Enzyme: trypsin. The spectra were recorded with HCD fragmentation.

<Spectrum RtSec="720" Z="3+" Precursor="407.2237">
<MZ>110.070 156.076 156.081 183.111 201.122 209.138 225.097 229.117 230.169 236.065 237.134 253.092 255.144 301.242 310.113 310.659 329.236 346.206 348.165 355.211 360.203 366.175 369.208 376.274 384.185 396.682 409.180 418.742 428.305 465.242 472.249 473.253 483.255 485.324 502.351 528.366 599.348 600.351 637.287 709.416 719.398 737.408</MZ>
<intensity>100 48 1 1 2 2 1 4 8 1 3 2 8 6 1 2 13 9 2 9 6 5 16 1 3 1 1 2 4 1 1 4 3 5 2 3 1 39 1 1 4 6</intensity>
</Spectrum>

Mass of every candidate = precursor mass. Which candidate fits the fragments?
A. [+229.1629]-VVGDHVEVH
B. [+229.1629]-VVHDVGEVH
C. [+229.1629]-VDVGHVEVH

A. The b and y ion matches total 13 for A, 7 for B and 10 for C.

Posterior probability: 0.99
Peak annotations:
H immonium	110.070
y1	156.076
b4	600.351
b5^2	369.208
b1	329.236
intact tag	230.169
y2	255.144
a1	301.242
b5-18^2	360.203
b5	737.408
y3-18	366.175
b3	485.324
b2	428.305
b5-18	719.398
internal VE	229.117
y2-18	237.134
y3	384.185
y4	483.255
internal VE-28	201.122
y5^2	310.659
b6^2	418.742
internal DH	253.092
internal VGDH	409.180
a5	709.416
internal GDH	310.113
y7^2	396.682
y4-18	465.242
internal DH-28	225.097